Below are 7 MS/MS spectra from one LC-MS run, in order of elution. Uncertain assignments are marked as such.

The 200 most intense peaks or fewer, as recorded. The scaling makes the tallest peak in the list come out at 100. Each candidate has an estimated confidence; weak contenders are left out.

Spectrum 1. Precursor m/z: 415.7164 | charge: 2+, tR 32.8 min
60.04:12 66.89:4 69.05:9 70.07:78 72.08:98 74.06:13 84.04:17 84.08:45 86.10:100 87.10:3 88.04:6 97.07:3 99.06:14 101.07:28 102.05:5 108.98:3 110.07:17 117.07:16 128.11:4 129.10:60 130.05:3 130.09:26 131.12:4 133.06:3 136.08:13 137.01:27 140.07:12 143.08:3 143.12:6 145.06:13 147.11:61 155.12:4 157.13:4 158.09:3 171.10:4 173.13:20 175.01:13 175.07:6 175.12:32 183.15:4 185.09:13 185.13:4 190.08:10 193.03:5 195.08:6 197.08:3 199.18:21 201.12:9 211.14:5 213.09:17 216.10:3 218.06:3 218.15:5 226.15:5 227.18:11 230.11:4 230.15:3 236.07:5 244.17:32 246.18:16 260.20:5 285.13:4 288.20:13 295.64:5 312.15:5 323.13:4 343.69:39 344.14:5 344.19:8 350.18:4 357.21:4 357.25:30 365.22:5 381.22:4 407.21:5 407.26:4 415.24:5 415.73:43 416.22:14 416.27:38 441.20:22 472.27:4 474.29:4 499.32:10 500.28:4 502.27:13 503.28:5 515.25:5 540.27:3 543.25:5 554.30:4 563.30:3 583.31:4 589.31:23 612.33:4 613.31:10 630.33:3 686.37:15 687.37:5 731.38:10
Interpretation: GSPDVEVK
Reliability: moderate, 70%
Alternative assignments: another sequence or form (very weak, 30%)
Observed mass: 829.418 Da
Peak annotations: 60.04 is S immonium, 70.07 is P immonium, 72.08 is V immonium, 84.04 is E-H2O immonium, 84.08 is K-NH3 immonium, 88.04 is D immonium, 102.05 is E immonium, 117.07 is a2, 129.10 is y1-H2O, 130.09 is y1-NH3, 145.06 is b2, 147.11 is y1, 246.18 is y2, 312.15 is int(PDV), 343.69 is y6++, 344.14 is int(DVE), 344.19 is y6++ 13C, 357.21 is y3-H2O, 441.20 is int(PDVE), 474.29 is y4, 540.27 is int(PDVEV), 686.37 is y6, 687.37 is y6 13C
Looks chimeric with: VTQHFAK [z=2] - 201.12 is b2, 218.15 is y2, 365.22 is y3, 502.27 is y4, 613.31 is b5, 630.33 is y5, 731.38 is y6

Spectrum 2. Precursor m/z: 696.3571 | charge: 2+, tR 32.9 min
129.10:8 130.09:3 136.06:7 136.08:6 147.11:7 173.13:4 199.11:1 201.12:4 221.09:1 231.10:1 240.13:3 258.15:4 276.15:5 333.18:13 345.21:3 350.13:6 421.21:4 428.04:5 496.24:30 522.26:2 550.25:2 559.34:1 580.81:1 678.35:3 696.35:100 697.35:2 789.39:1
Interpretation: not identified
Observed mass: 1390.700 Da

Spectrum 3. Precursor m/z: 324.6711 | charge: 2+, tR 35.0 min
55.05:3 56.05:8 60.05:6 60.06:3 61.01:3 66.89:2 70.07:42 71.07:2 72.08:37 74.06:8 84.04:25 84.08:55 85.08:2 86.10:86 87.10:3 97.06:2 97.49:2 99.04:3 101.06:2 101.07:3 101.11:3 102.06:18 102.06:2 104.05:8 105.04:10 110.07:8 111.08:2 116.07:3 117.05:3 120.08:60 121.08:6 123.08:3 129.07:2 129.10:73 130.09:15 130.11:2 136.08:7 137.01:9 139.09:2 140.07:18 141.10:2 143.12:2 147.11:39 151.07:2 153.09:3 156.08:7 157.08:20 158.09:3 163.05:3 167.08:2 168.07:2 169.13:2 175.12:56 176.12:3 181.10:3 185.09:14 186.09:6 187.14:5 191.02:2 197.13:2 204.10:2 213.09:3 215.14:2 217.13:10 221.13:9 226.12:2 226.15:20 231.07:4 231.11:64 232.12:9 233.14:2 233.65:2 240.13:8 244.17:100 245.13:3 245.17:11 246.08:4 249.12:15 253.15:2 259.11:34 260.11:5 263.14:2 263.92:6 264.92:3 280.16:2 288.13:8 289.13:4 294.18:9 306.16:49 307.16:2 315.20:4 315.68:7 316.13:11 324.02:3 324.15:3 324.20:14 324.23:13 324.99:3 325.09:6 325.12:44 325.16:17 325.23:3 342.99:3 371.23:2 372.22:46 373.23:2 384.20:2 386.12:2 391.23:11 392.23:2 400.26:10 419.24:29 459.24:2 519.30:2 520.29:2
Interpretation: none found
Observed mass: 647.328 Da

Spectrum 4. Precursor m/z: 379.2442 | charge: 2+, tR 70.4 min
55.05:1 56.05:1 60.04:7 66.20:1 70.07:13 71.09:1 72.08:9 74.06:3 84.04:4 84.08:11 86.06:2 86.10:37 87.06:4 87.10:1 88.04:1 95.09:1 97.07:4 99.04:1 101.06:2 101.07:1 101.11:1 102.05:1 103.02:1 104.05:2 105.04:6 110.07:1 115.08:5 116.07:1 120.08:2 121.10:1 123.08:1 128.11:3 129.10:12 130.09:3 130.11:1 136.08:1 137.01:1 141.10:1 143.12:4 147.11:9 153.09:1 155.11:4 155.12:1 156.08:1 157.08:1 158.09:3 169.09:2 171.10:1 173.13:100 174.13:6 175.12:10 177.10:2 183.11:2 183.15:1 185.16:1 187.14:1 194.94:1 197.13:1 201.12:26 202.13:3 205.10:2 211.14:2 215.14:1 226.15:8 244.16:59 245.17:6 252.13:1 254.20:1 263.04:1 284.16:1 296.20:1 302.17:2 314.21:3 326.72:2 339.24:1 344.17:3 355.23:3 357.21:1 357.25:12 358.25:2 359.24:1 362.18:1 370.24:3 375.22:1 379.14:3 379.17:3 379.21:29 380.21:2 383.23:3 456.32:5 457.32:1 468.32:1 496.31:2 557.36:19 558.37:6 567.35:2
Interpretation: SLTVLPK
Reliability: moderate, 80%
Alternative assignments: another sequence or form (very weak, 20%)
Observed mass: 756.474 Da
Peak annotations: 60.04 is a1, 70.07 is P immonium, 72.08 is V immonium, 74.06 is T immonium, 84.08 is K-NH3 immonium, 86.10 is L/I immonium, 87.10 is L/I immonium 13C, 101.11 is K immonium, 129.10 is y1-H2O, 130.09 is y1-NH3, 130.11 is y1-H2O 13C, 147.11 is y1, 173.13 is a2, 174.13 is a2 13C, 183.11 is b2-H2O, 183.15 is int(LP-CO), 187.14 is int(LT-CO), 197.13 is int(LT-H2O), 201.12 is b2, 202.13 is b2 13C, 211.14 is int(LP), 215.14 is int(LT), 226.15 is y2-H2O, 244.16 is y2, 245.17 is y2 13C, 284.16 is b3-H2O, 296.20 is int(LTV-H2O), 302.17 is b3, 314.21 is int(LTV), 326.72 is y6-H2O++, 339.24 is y3-H2O, 357.25 is y3, 358.25 is y3 13C, 370.24 is prec-H2O++, 383.23 is b4-H2O, 456.32 is y4, 457.32 is y4 13C, 496.31 is b5-H2O, 557.36 is y5, 558.37 is y5 13C

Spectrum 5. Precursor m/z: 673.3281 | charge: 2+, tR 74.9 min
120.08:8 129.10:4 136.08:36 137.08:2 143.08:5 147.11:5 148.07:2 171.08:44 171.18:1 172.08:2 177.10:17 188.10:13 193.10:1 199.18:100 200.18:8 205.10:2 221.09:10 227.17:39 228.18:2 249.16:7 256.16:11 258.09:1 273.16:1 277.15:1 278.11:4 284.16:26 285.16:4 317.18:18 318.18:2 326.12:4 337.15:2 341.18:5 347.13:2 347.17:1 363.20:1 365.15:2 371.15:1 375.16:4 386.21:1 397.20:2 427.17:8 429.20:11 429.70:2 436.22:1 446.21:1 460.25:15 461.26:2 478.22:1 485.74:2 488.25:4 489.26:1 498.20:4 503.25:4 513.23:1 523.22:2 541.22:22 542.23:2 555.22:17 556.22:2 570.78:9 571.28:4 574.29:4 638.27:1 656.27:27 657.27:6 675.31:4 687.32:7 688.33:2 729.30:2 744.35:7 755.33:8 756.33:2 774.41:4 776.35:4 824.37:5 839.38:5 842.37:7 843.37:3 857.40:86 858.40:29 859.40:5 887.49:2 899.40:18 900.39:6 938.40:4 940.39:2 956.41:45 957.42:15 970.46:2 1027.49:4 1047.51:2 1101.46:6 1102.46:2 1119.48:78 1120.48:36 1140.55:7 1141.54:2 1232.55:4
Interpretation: unassigned
Observed mass: 1344.642 Da

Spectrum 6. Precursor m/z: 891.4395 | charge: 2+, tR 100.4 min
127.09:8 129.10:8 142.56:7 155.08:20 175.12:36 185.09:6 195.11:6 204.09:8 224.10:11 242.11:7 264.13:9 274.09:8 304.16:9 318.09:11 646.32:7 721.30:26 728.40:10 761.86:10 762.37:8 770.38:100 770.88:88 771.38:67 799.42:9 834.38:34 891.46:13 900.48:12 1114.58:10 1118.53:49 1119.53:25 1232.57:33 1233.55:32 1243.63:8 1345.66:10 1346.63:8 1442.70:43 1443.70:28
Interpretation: unassigned
Observed mass: 1780.864 Da
Part of the spectrum fits: GPSPPLNGNILSC(+57.02)SPDR [z=2] - 155.08 is b2, 175.12 is y1, 242.11 is b3, 721.30 is y6, 834.38 is y7, 1118.53 is y10, 1232.57 is y11, 1345.66 is y12, 1442.70 is y13

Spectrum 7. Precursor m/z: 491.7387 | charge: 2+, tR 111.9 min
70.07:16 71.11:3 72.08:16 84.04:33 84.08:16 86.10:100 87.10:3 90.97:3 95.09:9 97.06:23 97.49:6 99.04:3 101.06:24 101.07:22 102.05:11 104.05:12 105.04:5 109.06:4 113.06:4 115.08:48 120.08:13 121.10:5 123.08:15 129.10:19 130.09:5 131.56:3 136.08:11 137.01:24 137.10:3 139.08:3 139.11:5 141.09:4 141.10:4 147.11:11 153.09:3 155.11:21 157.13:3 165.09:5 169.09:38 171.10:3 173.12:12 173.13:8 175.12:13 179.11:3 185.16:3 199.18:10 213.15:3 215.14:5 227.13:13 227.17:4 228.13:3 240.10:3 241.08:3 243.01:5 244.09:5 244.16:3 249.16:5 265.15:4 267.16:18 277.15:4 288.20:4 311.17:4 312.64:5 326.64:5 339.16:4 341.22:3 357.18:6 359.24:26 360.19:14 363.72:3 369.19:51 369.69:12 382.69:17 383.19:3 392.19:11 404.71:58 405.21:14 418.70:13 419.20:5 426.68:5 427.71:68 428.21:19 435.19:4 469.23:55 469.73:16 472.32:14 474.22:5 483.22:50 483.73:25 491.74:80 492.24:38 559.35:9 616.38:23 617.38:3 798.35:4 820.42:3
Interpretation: AQS(+79.97)GSLLAR
Reliability: weak, 60%
Alternative assignments: another sequence or form (weak, 40%)
Observed mass: 981.463 Da
Peak annotations: 84.04 is Q-NH3 immonium, 86.10 is L/I immonium, 87.10 is L/I immonium 13C, 101.07 is Q immonium, 175.12 is y1, 359.24 is y3, 392.19 is y7++, 472.32 is y4, 483.22 is prec-NH3++, 483.73 is prec-NH3++ 13C, 491.74 is prec++, 492.24 is prec++ 13C, 559.35 is y5, 616.38 is y6, 617.38 is y6 13C

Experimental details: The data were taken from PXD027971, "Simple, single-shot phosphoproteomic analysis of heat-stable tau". The study's record names Macaca mulatta and Rattus norvegicus. Experimental condition: material: dorsolateral prefrontal cortex; time: 19.5 years of age; age group: aged, low tau phosphorylation; extract: heat-stable fraction, total lysate (unenriched). Digested with trypsin. The instrument used was Q Exactive.